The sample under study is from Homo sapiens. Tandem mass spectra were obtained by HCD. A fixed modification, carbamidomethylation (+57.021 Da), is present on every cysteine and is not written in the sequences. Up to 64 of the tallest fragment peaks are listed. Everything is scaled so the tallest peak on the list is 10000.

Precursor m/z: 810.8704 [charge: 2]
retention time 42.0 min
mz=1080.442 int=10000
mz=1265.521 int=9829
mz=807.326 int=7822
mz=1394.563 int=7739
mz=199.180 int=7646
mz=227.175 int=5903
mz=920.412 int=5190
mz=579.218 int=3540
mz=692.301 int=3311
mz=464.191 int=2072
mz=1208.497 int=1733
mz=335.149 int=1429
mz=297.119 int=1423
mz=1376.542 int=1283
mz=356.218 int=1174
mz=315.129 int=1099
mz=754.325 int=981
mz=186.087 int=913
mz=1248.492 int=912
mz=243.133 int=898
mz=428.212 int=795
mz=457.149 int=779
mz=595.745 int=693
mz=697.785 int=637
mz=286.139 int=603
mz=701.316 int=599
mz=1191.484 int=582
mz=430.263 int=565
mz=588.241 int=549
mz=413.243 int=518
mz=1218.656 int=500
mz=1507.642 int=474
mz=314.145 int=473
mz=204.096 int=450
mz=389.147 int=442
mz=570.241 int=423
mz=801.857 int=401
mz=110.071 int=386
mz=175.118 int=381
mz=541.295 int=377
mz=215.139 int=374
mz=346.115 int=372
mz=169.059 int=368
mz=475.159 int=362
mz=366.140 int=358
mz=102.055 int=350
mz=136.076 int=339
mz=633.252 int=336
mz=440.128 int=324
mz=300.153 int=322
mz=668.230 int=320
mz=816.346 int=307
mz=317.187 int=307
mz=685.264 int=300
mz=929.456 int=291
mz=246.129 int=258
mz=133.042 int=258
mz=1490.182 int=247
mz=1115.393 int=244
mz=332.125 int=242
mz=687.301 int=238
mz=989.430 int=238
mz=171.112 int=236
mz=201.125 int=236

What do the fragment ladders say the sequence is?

The precursor, m/z 810.8704 with charge state 2+, has neutral mass 1619.726 Da.

y ions, from the C-terminus, starting at water plus a proton (19.018):
y1 175.118: +156.100 = R
y2 335.149: +160.031 = C(+57.02)
y3 464.191: +129.042 = E
y4 579.218: +115.027 = D
y5 692.301: +113.083 = L/I
y6 807.326: +115.025 = D
y7 920.412: +113.086 = L/I
y8 1080.442: +160.030 = C(+57.02)
y9 1208.497: +128.055 = Q
y10 1265.521: +57.024 = G
y11 1394.563: +129.042 = E
y12 1507.642: +113.079 = L/I
Between the last y ion and the whole peptide (MH+): 113.09 = L/I

b series, read from the N-terminus, beginning at a proton (1.007):
b2 227.175: +226.168 = a mass that would fit L/I + L/I
b3 356.218: +129.043 = E
b4 413.243: +57.025 = G
b5 541.295: +128.052 = Q

Answer: the peptide is LLEGQCLDIDECR, with calculated mass 1619.728 Da. Telling L from I takes more than these masses.

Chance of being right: 0.99
Identified fragments: y8+ (1080.442), y10+ (1265.521), y6+ (807.326), y11+ (1394.563), a2+ (199.180), b2+ (227.175), y7+ (920.412), y4+ (579.218), y5+ (692.301), y3+ (464.191), y9+ (1208.497), y2+ (335.149), internal-EGQ-H2O (297.119), y11-H2O+ (1376.542), b3+ (356.218), internal-EGQ (315.129), y12++ (754.325), internal-GQ (186.087), y10-NH3+ (1248.492), internal-LE (243.133), internal-LEGQ (428.212), y9-H2O++ (595.745), y11++ (697.785), y9-NH3+ (1191.484), b4+ (413.243), y12+ (1507.642), internal-CLD (389.147), prec-H2O++ (801.857), y1+ (175.118), b5+ (541.295), internal-LE-CO (215.139), internal-GQC (346.115), internal-EGQC (475.159), Imm-E (102.055), internal-LEG (300.153), Imm-C(cam) (133.042)